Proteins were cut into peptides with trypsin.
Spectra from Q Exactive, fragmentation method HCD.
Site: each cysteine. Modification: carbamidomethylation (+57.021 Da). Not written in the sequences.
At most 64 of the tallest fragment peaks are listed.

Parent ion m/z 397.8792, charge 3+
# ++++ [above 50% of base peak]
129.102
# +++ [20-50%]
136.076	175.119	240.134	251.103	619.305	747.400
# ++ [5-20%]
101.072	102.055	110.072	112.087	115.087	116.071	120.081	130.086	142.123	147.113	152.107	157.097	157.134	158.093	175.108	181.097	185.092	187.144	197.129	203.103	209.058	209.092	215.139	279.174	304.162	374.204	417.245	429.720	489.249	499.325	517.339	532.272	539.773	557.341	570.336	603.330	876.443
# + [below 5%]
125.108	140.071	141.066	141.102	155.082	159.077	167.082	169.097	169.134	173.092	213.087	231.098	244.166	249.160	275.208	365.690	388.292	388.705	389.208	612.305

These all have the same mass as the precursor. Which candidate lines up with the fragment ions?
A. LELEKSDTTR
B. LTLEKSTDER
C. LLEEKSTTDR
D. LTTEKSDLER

D fits best. Looking at matched b and y ions, we get 2 for A, 5 for B, 2 for C and 11 for D.

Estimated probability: 99%
Fragment annotation:
* 102.055 = immonium E
* 112.087 = immonium R-NH3
* 158.093 = y1-NH3
* 175.119 = y1
* 187.144 = a2
* 197.129 = b2-H2O
* 215.139 = b2
* 304.162 = y2
* 365.690 = y6-NH3++
* 374.204 = y6++
* 417.245 = y3
* 429.720 = y7-H2O++
* 489.249 = y8++
* 532.272 = y4
* 539.773 = y9++
* 619.305 = y5
* 747.400 = y6
* 876.443 = y7